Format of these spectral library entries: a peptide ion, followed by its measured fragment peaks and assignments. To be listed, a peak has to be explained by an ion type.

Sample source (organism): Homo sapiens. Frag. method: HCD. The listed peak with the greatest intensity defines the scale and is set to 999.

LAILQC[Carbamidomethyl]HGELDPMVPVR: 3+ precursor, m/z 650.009
157.133;439 [a2]
169.133;87 [int(VP-CO)]
175.119;252 [y1]
185.128;370 [b2]
197.128;112 [int(VP)]
201.105;36 [int(PM-CO)]
229.100;69 [int(PM)]
242.149;97 [int(LQ)]
298.098;40 [int(C[Carbamidomethyl]H)]
298.213;106 [b3]
349.704;41 [y6^2+]
354.213;130 [y3-NH3]
371.238;377 [y3]
470.306;105 [y4]
601.347;115 [y5]
625.325;45 [y11^2+]
681.373;43 [b6-H2O]
698.400;999 [y6]
705.332;88 [y12^2+]
760.850;38 [y13-NH3^2+]
789.403;41 [b14^2+]
813.425;88 [y7]
882.450;90 [y15^2+]
926.513;36 [y8]
1112.577;241 [y10]
1249.630;99 [y11]
Conf.: 99%

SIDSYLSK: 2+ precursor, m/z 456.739
129.103;29 [y1-H2O]
130.087;11 [y1-NH3]
136.076;74 [imm(Y)]
147.113;24 [y1]
173.129;999 [a2]
201.124;118 [b2]
216.135;28 [y2-H2O]
234.146;145 [y2]
251.104;13 [int(SY)]
316.151;16 [b3]
347.230;79 [y3]
348.120;126 [int(DSY-H2O)]
364.188;14 [int(SYL)]
366.131;111 [int(DSY)]
479.216;37 [int(IDSY)]
510.294;40 [y4]
548.236;17 [b5-H2O]
566.249;23 [b5]
597.327;114 [y5]
694.342;50 [y6-H2O]
712.353;655 [y6]
825.435;10 [y7]
Conf.: 99%